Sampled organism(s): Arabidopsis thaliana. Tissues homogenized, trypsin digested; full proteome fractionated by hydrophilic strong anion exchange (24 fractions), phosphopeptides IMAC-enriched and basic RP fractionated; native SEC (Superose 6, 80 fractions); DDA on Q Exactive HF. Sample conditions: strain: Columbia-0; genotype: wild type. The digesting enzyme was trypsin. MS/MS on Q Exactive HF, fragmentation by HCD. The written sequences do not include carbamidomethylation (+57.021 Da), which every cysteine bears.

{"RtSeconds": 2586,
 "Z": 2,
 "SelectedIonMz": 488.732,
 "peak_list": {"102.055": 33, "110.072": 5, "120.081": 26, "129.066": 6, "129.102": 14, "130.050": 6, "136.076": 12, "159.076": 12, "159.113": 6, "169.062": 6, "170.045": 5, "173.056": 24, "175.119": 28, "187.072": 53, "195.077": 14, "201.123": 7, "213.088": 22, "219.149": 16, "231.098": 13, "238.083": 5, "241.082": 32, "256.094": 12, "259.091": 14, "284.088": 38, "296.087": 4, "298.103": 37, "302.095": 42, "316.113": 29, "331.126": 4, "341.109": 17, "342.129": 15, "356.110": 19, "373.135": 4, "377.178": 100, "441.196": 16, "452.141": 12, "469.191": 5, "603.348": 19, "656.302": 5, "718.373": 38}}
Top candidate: EEDLISDR
Match confidence: 98%
Could also be: none in contention
Molecular formula: C39H65N11O18; Backbone bonds with an ion: 4 of 7; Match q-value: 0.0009; Measured neutral mass: 975.449 Da
Explained peaks: 102.055 a1; 175.119 y1; 231.098 a2; 241.082 b2-H2O; 259.091 b2; 356.110 b3-H2O; 377.178 y3; 469.191 b4-H2O; 603.348 y5; 718.373 y6